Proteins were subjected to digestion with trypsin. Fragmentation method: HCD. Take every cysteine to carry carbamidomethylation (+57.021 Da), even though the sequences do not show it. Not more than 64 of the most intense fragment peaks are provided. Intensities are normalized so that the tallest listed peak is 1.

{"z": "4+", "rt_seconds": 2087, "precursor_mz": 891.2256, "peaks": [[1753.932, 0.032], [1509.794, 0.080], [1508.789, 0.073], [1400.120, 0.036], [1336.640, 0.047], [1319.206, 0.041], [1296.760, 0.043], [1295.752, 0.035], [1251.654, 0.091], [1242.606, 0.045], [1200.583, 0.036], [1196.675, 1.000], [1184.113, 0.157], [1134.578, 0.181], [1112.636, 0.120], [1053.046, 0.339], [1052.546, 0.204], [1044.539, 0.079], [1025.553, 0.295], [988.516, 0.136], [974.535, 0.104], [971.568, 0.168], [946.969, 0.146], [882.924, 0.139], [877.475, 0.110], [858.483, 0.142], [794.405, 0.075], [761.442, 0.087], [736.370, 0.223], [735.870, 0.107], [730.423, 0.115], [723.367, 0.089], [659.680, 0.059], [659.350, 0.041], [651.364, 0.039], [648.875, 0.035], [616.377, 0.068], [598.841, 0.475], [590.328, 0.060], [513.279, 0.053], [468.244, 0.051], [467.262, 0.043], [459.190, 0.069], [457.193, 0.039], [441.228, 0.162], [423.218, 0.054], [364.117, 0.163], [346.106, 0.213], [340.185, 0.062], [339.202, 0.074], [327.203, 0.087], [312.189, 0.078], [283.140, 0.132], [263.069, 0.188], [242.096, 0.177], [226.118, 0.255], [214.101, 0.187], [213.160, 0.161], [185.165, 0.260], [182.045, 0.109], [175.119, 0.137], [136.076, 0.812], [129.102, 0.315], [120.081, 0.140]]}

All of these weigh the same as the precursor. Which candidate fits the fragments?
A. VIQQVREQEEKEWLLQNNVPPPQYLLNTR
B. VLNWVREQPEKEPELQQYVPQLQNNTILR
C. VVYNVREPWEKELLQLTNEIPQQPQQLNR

B: VLNWVREQPEKEPELQQYVPQLQNNTILR.

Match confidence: very high
Matched peaks:
Imm-Y: 136.076
y1: 175.119
a2: 185.165
b2: 213.160
int. QP: 226.118
b3: 327.203
int. PQL: 339.202
int. PEL: 340.185
int. PQLQ: 467.262
int. PELQ: 468.244
b4: 513.279
y10-NH3^2: 590.328
y10^2: 598.841
y5: 616.377
b16^3: 659.350
b16^3 iso1: 659.680
y6: 730.423
y7: 858.483
y8: 971.568
b16^2: 988.516
b8: 1025.553
b17^2: 1052.546
b17^2 iso1: 1053.046
y10: 1196.675
b10: 1251.654
y11: 1295.752
y11 iso1: 1296.760
b12: 1508.789
b12 iso1: 1509.794